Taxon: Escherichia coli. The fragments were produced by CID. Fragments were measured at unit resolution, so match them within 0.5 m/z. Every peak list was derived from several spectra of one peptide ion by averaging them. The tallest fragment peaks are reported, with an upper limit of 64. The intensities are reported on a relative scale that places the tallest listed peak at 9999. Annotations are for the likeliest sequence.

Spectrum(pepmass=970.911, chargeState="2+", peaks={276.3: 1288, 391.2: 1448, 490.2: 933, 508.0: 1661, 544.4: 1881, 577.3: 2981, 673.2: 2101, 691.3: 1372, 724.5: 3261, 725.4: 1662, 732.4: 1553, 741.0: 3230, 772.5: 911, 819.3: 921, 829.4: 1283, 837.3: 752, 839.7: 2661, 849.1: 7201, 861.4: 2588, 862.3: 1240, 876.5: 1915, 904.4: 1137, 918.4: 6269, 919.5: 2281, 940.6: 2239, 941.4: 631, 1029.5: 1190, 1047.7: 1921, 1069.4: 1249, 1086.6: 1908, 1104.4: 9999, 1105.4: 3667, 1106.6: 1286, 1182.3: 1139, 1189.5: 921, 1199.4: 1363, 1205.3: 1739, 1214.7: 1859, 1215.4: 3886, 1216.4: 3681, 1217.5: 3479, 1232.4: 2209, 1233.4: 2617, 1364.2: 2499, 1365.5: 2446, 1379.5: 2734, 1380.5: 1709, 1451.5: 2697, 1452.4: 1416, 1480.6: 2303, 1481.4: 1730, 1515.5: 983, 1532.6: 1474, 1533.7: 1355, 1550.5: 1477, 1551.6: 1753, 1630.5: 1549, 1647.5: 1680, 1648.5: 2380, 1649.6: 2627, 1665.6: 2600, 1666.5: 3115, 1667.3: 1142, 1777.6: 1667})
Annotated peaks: 276.3 = y2 +EK, 391.2 = y3 +D, 490.2 = y4 +V, 577.3 = y5 +S, 724.5 = y6 +F, 861.4 = y7 +H, 918.4 = y8 +G, 1104.4 = y10 +GE, 1232.4 = y11 +Q, 1379.5 = y12 +F, 1480.6 = y13 +T, 741.0 = y13^2, 849.1 = y15^2 +SE, 837.3 = b7, 1451.5 = b13, 1550.5 = b14 +V, 1665.6 = b15 +D, 1029.5 = y9-H2O, 1215.4 = y11-NH3, 691.3 = b6-H2O, 819.3 = b7-H2O, 1199.4 = b11-H2O, 1532.6 = b14-H2O, 1647.5 = b15-H2O, 1648.5 = b15-NH3, 1777.6 = b16-NH3, 725.4 = y6 isotope, 862.3 = y7 isotope, 919.5 = y8 isotope, 1105.4 = y10 isotope, 1216.4 = y11-NH3 isotope, 1380.5 = y12 isotope, 1452.4 = b13 isotope, 1481.4 = y13 isotope, 1533.7 = b14-H2O isotope, 1551.6 = b14 isotope, 1649.6 = b15-NH3 isotope, 1666.5 = b15 isotope
Rank 1: EDSETFQGEGHFSVDEK
Probability correct: 99%
Modified residues: none; Chemical formula: C82H117N21O34; Matched intensity: 68%; Order taken from the database: E1-D2, S3-E4, G8-E9, E16-K17